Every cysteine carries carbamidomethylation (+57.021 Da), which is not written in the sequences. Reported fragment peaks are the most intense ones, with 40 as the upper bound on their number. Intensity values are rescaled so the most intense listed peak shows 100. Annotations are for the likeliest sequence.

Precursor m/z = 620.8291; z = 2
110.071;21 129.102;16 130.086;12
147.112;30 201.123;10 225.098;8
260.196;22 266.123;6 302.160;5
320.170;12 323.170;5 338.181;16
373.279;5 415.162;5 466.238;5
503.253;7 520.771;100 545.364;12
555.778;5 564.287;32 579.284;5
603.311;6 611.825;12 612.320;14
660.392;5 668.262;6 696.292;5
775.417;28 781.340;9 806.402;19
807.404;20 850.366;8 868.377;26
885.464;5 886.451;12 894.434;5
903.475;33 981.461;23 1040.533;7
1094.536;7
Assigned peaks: 147.11 [y(1)]; 260.20 [y(2)]; 373.28 [y(3)]; 545.36 [y(5)]; 660.39 [y(6)]; 775.42 [y(7)]; 903.48 [y(8)]; 1040.53 [y(9)]; 520.77 [y(9)^2]; 564.29 [y(10)^2]; 201.12 [b(2)]; 338.18 [b(3)]; 466.24 [b(4)]; 696.29 [b(6)]; 868.38 [b(8)]; 981.46 [b(9)]; 1094.54 [b(10)]; 129.10 [y(1)-H2O]; 130.09 [y(1)-NH3]; 885.46 [y(8)-H2O]; 886.45 [y(8)-NH3]; 555.78 [y(10)-NH3^2]; 320.17 [b(3)-H2O]; 850.37 [b(8)-H2O]; 611.83 [parent-H2O^2]; 612.32 [parent-NH3^2]; 225.10 [internal SH]; 266.12 [internal HQ]; 110.07 [imm. H]
Top candidate: LSHQDDTALLK [99%]
Modified residues: none; Monoisotopic mass: 1239.6459 Da; Mass error: -1.8 ppm; Share of listed intensity explained: 84%; Cleavages seen: 9 of 10; Organism: Homo sapiens; Measured neutral mass: 1239.644 Da

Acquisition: The sample under study is from Homo sapiens. Note that fragmentation was by HCD.